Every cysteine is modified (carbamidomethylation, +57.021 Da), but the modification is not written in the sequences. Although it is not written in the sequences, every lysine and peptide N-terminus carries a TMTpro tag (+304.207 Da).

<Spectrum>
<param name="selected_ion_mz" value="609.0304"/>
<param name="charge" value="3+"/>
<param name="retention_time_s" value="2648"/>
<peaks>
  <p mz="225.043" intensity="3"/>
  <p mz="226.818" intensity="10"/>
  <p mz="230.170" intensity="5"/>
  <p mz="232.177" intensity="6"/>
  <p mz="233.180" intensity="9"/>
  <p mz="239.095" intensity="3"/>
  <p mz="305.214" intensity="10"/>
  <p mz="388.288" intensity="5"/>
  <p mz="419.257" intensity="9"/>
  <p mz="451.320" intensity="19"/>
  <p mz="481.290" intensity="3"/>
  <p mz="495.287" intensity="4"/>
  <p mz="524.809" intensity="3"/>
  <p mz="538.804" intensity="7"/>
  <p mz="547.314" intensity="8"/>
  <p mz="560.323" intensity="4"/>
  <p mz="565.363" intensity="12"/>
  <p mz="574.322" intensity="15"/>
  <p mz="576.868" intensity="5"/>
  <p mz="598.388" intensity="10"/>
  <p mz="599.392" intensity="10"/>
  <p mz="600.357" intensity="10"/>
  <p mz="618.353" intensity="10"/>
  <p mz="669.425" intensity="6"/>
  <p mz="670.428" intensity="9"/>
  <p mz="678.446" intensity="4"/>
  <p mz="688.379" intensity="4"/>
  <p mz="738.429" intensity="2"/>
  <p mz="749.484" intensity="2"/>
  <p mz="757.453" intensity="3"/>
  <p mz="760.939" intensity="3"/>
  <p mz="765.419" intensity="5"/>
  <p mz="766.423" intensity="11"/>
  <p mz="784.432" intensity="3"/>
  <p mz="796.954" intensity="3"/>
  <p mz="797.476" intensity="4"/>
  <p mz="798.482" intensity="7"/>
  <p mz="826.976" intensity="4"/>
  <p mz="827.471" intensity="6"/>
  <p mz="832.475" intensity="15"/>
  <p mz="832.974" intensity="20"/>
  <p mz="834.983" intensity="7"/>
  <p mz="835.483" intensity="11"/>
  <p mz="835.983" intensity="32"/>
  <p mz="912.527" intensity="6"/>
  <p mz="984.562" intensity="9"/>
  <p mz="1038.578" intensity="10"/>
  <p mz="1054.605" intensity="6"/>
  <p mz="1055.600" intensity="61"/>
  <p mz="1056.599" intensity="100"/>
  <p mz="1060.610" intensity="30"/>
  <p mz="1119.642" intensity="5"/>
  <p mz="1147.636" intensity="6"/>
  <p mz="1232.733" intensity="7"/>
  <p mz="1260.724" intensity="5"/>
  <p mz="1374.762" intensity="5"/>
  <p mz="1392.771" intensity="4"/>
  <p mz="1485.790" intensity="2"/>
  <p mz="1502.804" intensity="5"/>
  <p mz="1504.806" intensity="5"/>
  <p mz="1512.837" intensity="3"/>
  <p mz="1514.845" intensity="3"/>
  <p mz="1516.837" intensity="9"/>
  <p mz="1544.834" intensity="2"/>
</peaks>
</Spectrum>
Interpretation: IRAESQSAINK
Confidence in the match: 0.90
Other candidates: n/a
Molecular formula: C66[13C]14H139N19[15N]4O24
Calculated mass: 1824.0714 Da
Mass error: -1.1 ppm
Explained intensity: 17%
Cleavages seen: 5 of 10
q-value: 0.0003
From protein: Uncharacterized protein (Bd2697, Q6MJS2)
Residues: 73-83
Species: Bdellovibrio bacteriovorus
Precursor neutral mass: 1824.069 Da
Order not shown by the fragments: I1-Q6
Fragment ions: y1 451.320; y2 565.363; y3 678.446; y4 749.484; b6²⁺ 495.287; b7²⁺ 538.804; b8 1147.636; b8²⁺ 574.322; b9 1260.724; b10 1374.762; b4-NH3 757.453; a8 1119.642; a9 1232.733; tag ion 305.214

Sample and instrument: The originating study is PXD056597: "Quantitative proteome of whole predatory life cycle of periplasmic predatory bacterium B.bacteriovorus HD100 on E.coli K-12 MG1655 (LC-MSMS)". Taxonomy: Bdellovibrio bacteriovorus HD100. Sample conditions: strain: HD100 and K-12 MG1655; material: cell pellet; genotype: wild type; medium: Ca/HEPES buffer. The proteins had been digested by trypsin. Acquired on Orbitrap Fusion Lumos.